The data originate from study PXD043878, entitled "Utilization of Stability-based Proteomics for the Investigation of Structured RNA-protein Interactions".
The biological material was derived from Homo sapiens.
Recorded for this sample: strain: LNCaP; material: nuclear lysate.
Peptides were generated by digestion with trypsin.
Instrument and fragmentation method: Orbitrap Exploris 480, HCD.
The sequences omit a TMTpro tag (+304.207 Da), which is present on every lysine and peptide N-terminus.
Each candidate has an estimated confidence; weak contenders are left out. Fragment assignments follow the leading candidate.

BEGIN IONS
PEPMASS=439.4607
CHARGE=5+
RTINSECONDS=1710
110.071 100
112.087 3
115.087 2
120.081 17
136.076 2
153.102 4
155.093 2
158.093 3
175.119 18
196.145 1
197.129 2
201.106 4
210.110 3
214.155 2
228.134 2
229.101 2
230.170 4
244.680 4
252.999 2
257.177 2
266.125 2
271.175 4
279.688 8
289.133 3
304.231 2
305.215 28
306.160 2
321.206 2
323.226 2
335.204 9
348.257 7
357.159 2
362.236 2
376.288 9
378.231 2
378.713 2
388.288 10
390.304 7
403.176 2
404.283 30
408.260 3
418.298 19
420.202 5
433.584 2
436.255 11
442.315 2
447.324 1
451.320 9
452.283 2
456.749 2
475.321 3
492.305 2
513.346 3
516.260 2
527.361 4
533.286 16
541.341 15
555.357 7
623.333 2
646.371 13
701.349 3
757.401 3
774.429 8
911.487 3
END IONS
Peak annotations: 451.32 y1 +K | 442.32 y2 2+ +K | 418.30 b1 +L | 555.36 b2 +H | 390.30 a1 | 527.36 a2 | 357.16 internal PMQ | 110.07 H immonium | 120.08 F immonium | 305.22 whole tag
First choice: LHPMQFDHKK - 0.90
Modified residues: only the fixed ones | Molecular formula: C82[13C]21H164N20[15N]6O23S | Precursor mass error: -1.8 ppm | Matched intensity: 43% | Cleavages seen: 4 of 9 | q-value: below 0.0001